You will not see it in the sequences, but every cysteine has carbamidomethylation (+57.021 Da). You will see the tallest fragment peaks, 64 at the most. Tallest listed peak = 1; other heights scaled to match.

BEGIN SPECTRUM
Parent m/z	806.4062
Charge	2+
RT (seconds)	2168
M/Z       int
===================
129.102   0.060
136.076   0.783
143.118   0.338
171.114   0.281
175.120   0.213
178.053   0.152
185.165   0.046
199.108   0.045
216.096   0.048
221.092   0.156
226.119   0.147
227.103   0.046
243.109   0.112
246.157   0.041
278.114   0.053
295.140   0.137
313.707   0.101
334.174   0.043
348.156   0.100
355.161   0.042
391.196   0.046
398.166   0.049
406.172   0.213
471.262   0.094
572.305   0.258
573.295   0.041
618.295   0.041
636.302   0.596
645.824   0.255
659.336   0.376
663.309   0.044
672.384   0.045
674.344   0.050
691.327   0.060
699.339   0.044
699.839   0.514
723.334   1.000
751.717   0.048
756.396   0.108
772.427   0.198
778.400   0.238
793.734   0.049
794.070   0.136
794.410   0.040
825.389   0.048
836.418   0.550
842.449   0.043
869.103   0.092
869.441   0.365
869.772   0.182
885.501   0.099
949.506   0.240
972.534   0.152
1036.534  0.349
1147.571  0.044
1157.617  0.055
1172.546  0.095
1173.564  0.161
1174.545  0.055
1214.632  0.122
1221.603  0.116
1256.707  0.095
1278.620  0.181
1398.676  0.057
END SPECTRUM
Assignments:
* 129.102 = y1-H2O
* 136.076 = imm Y
* 143.118 = a2
* 171.114 = b2
* 216.096 = internal QS
* 221.092 = internal YG
* 243.109 = internal GGQ
* 278.114 = internal YGG
* 334.174 = b3
* 391.196 = b4
* 406.172 = internal YGGQ
* 572.305 = y6-CH4SO
* 618.295 = y6-H2O
* 636.302 = y6
* 659.336 = y7-CH4SO
* 663.309 = b7
* 723.334 = y7
* 836.418 = y8
* 885.501 = y9-CH4SO
* 949.506 = y9
* 972.534 = y10-CH4SO
* 1036.534 = y10
* 1147.571 = y11-NH3
* 1157.617 = y12-CH4SO
* 1214.632 = y13-CH4SO
* 1221.603 = y12
* 1278.620 = y13
Best candidate: AVYGGQSLISPSM[+15.9949]ASK, 0.99
Elemental formula: C69H114N18O24S; Mass error: +0.3 ppm; Bonds covered: 8 of 15; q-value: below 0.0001; Taxon: Frankia alni; Observed mass: 1610.798 Da

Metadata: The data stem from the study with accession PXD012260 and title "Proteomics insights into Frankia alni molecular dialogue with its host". Origin (species): Frankia alni ACN14a. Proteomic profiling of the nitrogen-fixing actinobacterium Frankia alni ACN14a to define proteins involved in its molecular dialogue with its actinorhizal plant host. The sample: strain: ACN14a. Proteolysis was carried out with trypsin. For these measurements the instrument was Q Exactive.